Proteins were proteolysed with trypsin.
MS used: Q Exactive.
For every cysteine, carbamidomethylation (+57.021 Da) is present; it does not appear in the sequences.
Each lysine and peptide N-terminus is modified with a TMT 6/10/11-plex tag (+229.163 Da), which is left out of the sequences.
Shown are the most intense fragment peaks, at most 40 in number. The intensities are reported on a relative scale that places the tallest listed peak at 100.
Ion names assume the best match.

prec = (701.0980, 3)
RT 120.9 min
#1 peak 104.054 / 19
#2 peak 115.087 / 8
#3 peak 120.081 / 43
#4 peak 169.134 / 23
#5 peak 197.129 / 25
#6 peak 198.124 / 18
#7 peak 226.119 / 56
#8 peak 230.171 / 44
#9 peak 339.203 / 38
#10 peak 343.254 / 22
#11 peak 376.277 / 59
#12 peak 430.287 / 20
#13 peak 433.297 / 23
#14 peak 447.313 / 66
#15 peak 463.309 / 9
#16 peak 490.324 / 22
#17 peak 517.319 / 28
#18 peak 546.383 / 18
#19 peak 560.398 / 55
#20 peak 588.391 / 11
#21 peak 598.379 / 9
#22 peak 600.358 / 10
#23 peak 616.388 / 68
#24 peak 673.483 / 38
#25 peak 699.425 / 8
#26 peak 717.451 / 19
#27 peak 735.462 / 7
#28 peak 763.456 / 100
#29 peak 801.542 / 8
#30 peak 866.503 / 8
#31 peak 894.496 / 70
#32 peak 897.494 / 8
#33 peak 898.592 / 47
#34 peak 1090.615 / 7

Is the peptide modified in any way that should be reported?
None to report.

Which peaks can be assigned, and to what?
376.277: y1; 447.313: y2; 560.398: y3; 673.483: y4; 801.542: y5; 898.592: y6; 343.254: b1; 430.287: b2; 517.319: b3; 616.388: b4; 763.456: b5; 894.496: b6; 1090.615: b8; 598.379: b4-18; 588.391: a4; 735.462: a5; 866.503: a6; 169.134: int(PV-28); 197.129: int(PV); 198.124: int(PQ-28); 226.119: int(PQ); 339.203: int(LPQ); 104.054: imm. M; 120.081: imm. F; 230.171: whole tag

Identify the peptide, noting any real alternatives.
ISSVFMPVLPQLLAK (99%)

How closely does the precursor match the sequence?
Calculated m/z 701.1002 implies an error of -3.1 ppm.

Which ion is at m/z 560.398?
The identity of the m/z 560.398 peak is y3: the last 3 residues (LAK), charge 1+.